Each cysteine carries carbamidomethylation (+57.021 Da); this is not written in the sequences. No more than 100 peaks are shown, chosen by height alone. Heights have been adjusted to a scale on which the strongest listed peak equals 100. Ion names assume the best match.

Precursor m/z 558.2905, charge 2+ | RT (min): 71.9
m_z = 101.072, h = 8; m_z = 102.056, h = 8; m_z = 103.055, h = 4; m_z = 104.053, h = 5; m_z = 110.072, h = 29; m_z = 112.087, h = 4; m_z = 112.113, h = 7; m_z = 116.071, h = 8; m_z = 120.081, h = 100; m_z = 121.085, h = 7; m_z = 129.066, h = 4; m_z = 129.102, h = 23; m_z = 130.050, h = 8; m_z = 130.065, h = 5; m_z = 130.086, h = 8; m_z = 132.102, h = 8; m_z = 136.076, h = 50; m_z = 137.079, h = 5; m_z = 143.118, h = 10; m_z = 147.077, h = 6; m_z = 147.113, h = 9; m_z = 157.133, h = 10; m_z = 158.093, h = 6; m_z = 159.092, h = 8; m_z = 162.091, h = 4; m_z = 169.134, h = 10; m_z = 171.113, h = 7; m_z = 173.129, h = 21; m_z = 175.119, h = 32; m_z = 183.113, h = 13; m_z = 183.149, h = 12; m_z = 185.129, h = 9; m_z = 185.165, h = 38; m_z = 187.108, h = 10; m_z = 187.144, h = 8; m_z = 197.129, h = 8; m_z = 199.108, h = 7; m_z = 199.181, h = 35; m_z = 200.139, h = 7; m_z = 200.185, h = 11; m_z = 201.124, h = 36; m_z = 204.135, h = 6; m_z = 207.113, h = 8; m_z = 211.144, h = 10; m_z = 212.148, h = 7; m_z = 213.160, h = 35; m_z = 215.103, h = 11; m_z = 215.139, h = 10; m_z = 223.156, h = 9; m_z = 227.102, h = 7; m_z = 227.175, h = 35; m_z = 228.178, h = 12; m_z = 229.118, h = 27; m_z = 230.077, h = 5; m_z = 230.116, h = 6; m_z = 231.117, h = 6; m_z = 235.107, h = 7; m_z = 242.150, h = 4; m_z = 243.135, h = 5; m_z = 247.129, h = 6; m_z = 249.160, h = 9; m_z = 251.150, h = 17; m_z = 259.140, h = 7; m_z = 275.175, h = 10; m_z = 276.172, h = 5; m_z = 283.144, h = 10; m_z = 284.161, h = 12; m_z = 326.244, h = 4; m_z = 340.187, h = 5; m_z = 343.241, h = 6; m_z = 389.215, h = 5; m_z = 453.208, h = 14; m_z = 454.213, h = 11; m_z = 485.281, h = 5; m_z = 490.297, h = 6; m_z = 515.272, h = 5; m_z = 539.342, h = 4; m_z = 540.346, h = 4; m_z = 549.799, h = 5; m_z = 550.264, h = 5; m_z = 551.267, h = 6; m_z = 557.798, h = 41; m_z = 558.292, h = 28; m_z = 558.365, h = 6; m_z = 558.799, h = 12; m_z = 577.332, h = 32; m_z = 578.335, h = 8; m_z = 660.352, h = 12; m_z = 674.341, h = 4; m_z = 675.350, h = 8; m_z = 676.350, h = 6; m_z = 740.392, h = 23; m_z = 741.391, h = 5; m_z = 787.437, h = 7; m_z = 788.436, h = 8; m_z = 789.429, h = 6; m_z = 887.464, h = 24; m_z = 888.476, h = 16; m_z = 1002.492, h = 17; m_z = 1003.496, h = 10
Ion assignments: R-NH3 immonium = 112.087 | F immonium = 120.081 | F immonium isotope = 121.085 | Y immonium = 136.076 | Y immonium isotope = 137.079 | y1-NH3 = 158.093 | y1 = 175.119 | a2 = 201.124 | b2 = 229.118 | y2-NH3 = 259.140 | y4 = 490.297 | precursor++ = 558.292 | precursor++ isotope = 558.799 | y5 = 577.332 | y5 isotope = 578.335 | y6 = 740.392 | y6 isotope = 741.391 | y7 = 887.464 | y8 = 1002.492 | y8 isotope = 1003.496
Candidate peptides:
#1 IDFYSTITR (prob. 0.99)
Modifications: none
Theoretical neutral mass: 1114.5659 Da
Intensity explained: 35%
Termini: one end was not made by the enzyme
Residues whose order the peaks leave open: T6-T8

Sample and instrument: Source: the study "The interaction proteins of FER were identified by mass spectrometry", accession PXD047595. The origin of the sample is Arabidopsis thaliana. Sample details: genotype: FER-GFP transgenic; treatment: FER-GFP pull-down. Protein digestion was performed with trypsin. The instrument in this experiment was Q Exactive Plus; ions were fragmented by HCD.